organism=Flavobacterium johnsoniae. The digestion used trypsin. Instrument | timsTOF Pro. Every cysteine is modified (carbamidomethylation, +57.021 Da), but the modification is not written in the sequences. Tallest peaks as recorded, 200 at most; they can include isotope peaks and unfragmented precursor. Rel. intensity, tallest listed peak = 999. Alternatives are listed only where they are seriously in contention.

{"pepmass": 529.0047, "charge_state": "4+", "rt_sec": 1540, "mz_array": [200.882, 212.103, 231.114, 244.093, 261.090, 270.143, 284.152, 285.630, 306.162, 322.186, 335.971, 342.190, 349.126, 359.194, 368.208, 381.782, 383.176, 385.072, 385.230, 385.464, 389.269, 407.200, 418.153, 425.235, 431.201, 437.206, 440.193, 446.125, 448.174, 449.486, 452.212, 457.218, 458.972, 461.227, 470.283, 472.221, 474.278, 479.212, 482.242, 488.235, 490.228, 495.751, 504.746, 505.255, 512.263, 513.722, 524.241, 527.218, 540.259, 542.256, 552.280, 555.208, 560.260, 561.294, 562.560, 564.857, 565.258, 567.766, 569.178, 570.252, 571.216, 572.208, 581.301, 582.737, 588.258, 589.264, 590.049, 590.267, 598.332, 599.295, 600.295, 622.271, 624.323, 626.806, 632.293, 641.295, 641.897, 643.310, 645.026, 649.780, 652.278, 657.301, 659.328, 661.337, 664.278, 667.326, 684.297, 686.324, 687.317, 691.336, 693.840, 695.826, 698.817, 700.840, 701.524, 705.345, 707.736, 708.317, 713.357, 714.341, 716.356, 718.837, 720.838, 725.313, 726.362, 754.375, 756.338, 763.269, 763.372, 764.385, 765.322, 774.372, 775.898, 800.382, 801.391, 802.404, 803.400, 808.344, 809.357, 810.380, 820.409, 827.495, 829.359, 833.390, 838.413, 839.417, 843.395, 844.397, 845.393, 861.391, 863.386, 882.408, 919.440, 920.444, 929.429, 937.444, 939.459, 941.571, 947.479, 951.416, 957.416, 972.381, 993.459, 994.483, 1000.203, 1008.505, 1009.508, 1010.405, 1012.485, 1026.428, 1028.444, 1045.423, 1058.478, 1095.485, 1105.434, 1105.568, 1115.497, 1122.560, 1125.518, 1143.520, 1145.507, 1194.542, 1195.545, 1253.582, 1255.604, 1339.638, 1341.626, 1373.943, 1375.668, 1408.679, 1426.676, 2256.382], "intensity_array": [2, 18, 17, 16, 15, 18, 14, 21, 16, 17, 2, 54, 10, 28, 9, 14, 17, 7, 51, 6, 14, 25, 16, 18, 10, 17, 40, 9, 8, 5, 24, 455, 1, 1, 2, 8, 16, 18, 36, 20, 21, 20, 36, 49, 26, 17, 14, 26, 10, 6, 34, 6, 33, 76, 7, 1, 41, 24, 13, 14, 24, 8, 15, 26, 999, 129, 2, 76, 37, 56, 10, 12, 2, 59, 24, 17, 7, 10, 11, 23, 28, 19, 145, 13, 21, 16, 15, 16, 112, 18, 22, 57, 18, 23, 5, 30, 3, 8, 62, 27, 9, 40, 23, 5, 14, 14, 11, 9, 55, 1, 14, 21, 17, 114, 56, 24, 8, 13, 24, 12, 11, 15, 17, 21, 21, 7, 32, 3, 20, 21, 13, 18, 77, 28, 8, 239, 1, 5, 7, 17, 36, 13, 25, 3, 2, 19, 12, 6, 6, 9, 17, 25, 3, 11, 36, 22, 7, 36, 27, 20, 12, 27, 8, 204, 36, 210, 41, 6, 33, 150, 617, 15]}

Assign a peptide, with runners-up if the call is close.
RNADMVSSMLAHSDQSVHK
Chance of being right: 0.99
Lower-ranked matches: none

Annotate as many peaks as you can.
internal-MV = 231.11, internal-DQ = 244.09, b(5)-H2O 2+ = 285.63, internal-LAH = 322.19, b(3) = 342.19, internal-SDQS = 418.15, b(8) 2+ = 431.20, b(4)-NH3 = 440.19, b(4) = 457.22, y(9)-H2O 2+ = 495.75, y(9) 2+ = 504.75, y(10)-H2O 2+ = 552.28, a(5) = 560.26, y(10) 2+ = 561.29, b(5)-H2O = 570.25, y(5)-NH3 = 581.30, b(5) = 588.26, b(5) M+1 = 589.26, b(5) M+2 = 590.27, y(5) = 598.33, y(11) 2+ = 626.81, b(12) 2+ = 657.30, a(6) = 659.33, b(6) = 687.32, y(6) = 713.36, y(14)-H2O 2+ = 754.38, b(7)-H2O = 756.34, y(14) 2+ = 763.37, y(7) = 800.38, y(7) M+1 = 801.39, a(8) = 833.39, b(8) = 861.39, y(8)-H2O = 919.44, y(8)-H2O M+1 = 920.44, y(8) = 937.44, y(9) = 1008.51, y(9) M+1 = 1009.51, y(12) = 1339.64, y(13)-H2O = 1408.68, y(13) = 1426.68

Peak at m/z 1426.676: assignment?
That peak, m/z 1426.676, is y(13): the last 13 residues (SSMLAHSDQSVHK), charge 1+.